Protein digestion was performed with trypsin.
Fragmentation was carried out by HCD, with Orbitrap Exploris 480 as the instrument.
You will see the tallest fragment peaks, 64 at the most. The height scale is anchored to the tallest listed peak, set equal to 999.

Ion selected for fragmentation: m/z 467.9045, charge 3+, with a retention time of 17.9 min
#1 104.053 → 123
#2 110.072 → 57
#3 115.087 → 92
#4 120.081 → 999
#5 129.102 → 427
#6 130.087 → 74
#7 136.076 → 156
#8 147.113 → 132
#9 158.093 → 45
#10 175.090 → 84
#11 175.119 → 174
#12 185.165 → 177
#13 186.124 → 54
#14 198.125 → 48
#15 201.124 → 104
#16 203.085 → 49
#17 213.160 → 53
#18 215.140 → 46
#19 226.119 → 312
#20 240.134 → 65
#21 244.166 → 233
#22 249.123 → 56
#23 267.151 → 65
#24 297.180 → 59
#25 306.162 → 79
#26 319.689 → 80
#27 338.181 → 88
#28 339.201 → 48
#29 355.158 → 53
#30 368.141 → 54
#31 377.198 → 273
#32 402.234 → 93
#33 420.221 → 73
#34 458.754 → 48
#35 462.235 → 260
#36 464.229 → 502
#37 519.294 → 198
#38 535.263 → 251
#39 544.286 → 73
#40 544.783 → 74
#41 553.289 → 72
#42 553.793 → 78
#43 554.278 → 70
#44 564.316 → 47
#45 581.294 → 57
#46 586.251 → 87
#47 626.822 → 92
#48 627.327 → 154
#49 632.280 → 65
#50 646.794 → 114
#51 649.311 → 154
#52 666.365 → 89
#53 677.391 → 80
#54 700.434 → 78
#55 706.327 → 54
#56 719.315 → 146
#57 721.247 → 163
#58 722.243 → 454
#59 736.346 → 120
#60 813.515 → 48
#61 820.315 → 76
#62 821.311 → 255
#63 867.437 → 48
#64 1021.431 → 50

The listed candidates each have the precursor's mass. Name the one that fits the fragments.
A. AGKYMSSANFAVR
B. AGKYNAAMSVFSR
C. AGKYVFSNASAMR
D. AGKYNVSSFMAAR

The answer is C, AGKYVFSNASAMR.

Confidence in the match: very strong, 99%
Fragment assignments: imm M 104.05; b3-H2O^2 120.08; imm Y 136.08; y1-NH3 158.09; internal AM-CO 175.09; y1 175.12; internal GK 186.12; internal AM 203.09; b3-NH3 240.13; y2 306.16; y3 377.20; b4 420.22; y4 464.23; b5 519.29; y5 535.26; y6-NH3 632.28; y6 649.31; b6 666.37; y7-NH3 719.32; y7 736.35; b8 867.44